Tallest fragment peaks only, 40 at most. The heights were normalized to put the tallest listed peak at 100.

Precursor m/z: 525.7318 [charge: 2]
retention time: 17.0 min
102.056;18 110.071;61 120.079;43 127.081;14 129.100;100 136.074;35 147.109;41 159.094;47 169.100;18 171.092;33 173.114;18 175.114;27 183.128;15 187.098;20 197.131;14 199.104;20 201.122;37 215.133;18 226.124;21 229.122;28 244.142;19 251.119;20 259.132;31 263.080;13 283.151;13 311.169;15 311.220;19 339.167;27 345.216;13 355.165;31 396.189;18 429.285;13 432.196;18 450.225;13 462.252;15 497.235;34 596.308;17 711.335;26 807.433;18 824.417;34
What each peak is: none made
Peptide call: unknown
Neutral mass: 1049.449 Da

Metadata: Cleaved with trypsin.